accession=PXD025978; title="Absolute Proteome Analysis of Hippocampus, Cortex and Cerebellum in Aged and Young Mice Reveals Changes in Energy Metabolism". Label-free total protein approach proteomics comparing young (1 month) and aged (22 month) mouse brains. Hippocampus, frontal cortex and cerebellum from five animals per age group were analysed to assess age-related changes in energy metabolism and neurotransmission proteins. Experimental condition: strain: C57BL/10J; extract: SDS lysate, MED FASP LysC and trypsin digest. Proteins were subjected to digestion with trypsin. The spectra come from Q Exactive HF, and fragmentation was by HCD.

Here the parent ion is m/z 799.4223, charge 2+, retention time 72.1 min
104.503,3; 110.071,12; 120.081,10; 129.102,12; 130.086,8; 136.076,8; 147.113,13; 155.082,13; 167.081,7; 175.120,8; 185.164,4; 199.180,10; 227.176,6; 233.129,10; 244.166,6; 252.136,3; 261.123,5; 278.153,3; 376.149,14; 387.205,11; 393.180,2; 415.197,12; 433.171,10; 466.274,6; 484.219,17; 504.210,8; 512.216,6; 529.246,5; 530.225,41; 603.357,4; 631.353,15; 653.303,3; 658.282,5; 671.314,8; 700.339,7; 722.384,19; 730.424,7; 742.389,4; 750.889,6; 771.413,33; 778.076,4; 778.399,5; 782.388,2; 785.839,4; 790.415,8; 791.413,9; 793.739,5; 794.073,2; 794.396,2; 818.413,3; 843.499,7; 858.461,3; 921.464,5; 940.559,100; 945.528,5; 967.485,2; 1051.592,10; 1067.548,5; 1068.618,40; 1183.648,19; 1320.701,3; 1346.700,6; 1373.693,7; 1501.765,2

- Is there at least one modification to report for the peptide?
  The answer is no.

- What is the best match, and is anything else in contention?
  PGPYDQPLVNTLQR
Confidence in the match: 99%

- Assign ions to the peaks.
  - imm. Y, 136.076
- b2, 155.082
- y1, 175.120
- int(PY-28), 233.129
- b3, 252.136
- int(PY), 261.123
- int(PYD), 376.149
- a4, 387.205
- b4, 415.197
- int(GPYD), 433.171
- int(PYDQ), 504.210
- b5-18, 512.216
- b5, 530.225
- y5, 631.353
- b6, 658.282
- y12^2, 722.384
- y6, 730.424
- y13-17^2, 742.389
- y13^2, 750.889
- p-18^2, 790.415
- y7, 843.499
- y8, 940.559
- b9, 967.485
- y9-17, 1051.592
- y9, 1068.618
- y10, 1183.648
- y11, 1346.700

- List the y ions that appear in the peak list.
  y1, y5, y6, y7, y8, y9, y10, y11, y12 and y13.

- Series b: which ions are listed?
  b2, b3, b4, b5, b6 and b9.

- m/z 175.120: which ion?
  At m/z 175.120: y1, corresponding to the last residue (R), charge 1+.